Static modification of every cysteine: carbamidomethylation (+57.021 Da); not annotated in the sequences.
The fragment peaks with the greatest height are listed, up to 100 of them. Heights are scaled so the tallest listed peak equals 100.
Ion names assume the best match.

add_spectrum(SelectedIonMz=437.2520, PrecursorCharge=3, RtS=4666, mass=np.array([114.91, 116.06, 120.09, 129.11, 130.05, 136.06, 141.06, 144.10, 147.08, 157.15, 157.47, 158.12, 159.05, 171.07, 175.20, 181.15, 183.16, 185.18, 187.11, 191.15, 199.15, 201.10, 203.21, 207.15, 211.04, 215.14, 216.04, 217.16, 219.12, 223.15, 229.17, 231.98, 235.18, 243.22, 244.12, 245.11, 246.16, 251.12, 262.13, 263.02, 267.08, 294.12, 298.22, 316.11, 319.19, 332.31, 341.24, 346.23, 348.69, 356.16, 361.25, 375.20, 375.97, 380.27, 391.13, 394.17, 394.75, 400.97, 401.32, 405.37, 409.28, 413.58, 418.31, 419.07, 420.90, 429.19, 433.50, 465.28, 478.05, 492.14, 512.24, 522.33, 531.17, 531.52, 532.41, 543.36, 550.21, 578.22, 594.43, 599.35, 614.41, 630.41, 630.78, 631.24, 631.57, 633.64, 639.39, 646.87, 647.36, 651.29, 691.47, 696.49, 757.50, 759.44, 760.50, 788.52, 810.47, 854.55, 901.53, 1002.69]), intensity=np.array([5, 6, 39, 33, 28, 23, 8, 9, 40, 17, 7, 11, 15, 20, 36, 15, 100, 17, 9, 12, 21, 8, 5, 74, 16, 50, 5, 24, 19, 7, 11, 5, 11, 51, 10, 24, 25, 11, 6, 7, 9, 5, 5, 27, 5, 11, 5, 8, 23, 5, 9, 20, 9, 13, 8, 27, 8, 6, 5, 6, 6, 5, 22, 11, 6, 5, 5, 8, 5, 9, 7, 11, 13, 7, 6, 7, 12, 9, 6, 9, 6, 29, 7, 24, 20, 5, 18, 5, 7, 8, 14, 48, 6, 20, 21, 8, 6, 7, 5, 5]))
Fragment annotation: 183.16 = a2+; 147.08 = y1+; 129.11 = y1-H2O+; 246.16 = y2+; 136.06 = imm Y; 211.04 = b2+; 550.21 = y9++; 522.33 = y4+ or b5+; 229.17 = y2-NH3+; 394.75 = y6++ or b7++; 788.52 = y6+ or b7+; 651.29 = y5+; 1002.69 = y8+
Candidate: PLPTLHELYVK (99%)
Mods: none
Formula: C63H100N14O16
Monoisotopic mass: 1308.7442 Da
Error: -7.6 ppm
Share of listed intensity explained: 20%
Backbone bonds with an ion: 5 of 10
From protein: Transmembrane protein (AB1Y20_015542, A0AB34JYS9)
Neutral mass: 1308.734 Da
Order not fixed by the main ion series: P1-L2, T4-H6, E7-Y9

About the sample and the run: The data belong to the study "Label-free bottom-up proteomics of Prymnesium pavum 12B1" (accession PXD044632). The sample was obtained from Prymnesium parvum. Bottom-up label-free proteomics of the haptophyte alga Prymnesium parvum strain 12B1, aimed at finding tryptic peptides that confirm expression of the putative giant PKZILLA polyketide synthase proteins. One cell pellet was digested and injected three times as technical replicates. Conditions of this sample: strain: 12B1; material: lyophilized cell pellet; extract: tryptic peptides (urea/SDS lysate). Digestion enzyme: trypsin. Acquired on Orbitrap Fusion with HCD. Expect fragment mass errors of up to 0.5 m/z.